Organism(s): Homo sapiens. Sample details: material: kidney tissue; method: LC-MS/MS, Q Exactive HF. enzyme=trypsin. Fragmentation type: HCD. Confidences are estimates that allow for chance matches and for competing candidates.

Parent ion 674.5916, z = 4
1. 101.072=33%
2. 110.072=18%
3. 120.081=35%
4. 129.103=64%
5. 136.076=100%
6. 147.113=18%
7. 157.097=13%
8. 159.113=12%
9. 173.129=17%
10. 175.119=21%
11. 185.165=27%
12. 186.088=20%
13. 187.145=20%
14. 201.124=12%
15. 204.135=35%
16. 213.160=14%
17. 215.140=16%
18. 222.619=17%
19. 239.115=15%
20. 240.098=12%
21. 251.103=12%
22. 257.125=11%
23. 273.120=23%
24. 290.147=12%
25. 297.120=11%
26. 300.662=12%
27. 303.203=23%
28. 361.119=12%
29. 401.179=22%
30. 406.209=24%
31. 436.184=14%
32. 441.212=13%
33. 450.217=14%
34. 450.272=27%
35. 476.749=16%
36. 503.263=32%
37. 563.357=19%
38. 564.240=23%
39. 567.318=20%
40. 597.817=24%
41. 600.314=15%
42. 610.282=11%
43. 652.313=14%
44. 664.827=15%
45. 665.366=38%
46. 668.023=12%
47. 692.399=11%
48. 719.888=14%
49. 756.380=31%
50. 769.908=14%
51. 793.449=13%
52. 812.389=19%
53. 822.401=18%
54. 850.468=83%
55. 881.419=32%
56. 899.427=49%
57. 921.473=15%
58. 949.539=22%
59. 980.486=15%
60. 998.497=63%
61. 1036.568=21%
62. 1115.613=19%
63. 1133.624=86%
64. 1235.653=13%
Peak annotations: 147.113: y1, 204.135: y2, 303.203: y3, 450.272: y4, 563.357: y5, 692.399: y6, 793.449: y7, 850.468: y8, 949.539: y9, 1036.568: y10, 1133.624: y11, 567.318: y11 2+, 406.209: b4, 503.263: b5, 600.314: b6, 300.662: b6 2+, 812.389: b8, 899.427: b9, 450.217: b9 2+, 998.497: b10, 129.103: y1-H2O, 1115.613: y11-H2O, 881.419: b9-H2O, 441.212: b9-H2O 2+, 980.486: b10-H2O, 157.097: internal-VG, 186.088: internal-GQ, 251.103: internal-YS, 257.125: internal-QQ, 273.120: internal-SGQ, 401.179: internal-SGQQ, 436.184: internal-YSGQ, 101.072: imm Q, 120.081: imm F, 136.076: imm Y
Best candidate: KYGGPPPDSVYSGQQPSVGTEIFVGK via the M+1 peak (probable)
Mods: none | Cleavages seen: 17 of 25 | Protein match: Heterogeneous nuclear ribonucleoprotein Q (SYNCRIP, O60506) | Protein's organism: Homo sapiens | Order not fixed by the main ion series: K1-G4, P7-D8, Y11-Q15